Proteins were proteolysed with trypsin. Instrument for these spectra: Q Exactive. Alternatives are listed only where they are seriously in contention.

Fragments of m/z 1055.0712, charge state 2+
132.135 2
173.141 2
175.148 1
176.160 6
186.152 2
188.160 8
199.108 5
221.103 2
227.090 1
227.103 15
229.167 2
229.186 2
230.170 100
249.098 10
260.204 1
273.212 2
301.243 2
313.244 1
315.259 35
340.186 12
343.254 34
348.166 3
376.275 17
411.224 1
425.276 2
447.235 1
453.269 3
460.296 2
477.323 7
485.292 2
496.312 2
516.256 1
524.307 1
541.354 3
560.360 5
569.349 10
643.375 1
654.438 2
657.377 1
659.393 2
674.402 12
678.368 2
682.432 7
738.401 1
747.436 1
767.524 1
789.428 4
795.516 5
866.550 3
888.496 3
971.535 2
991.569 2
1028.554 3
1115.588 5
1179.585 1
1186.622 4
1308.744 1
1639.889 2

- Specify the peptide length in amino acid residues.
  Residue count: 15.

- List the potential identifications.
  - [TMT6plex]-IPELLASGM[Oxidation]VDNM[Oxidation]TK[TMT6plex]	99%

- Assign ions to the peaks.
  230.17 is cleaved tag, 315.26 is a_1, 340.19 is internal PEL, 343.25 is b_1, 376.28 is y_1, 453.27 is internal PELL, 460.30 is y_2-NH3, 477.32 is y_2, 524.31 is internal PELLA, 541.35 is a_3, 560.36 is y_3-CH4SO, 569.35 is b_3, 654.44 is a_4, 674.40 is y_4-CH4SO, 682.43 is b_4, 738.40 is y_4, 767.52 is a_5, 789.43 is y_5-CH4SO, 795.52 is b_5, 866.55 is b_6, 888.50 is y_6-CH4SO, 1179.59 is y_9-CH4SO

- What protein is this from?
  Leukocyte elastase inhibitor (SERPINB1, P30740), residues 144 to 158.

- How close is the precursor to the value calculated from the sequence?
  We calculate m/z 1055.0704, so the error is +0.7 ppm.

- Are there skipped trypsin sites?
  None present.

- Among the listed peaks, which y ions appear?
  y1, y2 and y4.